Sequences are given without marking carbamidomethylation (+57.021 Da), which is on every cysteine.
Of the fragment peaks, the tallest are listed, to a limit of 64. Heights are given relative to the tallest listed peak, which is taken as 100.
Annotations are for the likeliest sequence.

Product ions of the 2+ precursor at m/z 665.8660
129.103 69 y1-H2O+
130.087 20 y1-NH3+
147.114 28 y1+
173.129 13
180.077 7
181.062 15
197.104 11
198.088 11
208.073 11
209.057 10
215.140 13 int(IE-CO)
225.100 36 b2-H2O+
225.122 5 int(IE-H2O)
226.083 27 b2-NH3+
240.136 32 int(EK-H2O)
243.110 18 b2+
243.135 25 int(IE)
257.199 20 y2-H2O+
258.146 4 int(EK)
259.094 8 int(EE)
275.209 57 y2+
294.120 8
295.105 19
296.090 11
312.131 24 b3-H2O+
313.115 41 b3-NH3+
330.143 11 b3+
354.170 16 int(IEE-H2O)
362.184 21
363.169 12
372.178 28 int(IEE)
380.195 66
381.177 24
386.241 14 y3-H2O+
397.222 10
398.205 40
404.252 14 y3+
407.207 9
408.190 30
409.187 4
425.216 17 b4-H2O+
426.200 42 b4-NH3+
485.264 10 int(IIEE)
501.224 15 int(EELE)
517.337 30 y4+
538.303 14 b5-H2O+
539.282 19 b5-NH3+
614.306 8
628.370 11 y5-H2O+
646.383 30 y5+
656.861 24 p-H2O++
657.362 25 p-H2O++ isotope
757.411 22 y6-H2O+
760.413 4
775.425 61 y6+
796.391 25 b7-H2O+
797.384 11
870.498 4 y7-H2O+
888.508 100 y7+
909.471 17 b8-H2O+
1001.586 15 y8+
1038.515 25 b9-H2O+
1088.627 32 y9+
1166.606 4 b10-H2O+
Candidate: QNSIIEELEKK
Confidence: 99%
Modifications: none
Theoretical neutral mass: 1329.7140 Da
Bonds covered: 9 of 10
Protein: Angiopoietin-2 (ANGPT2, O15123)
Position in protein: 223-233
Residues whose order the peaks leave open: Q1-N2

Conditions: The sample derives from Homo sapiens. The protease here was trypsin. Fragment ions were generated by HCD.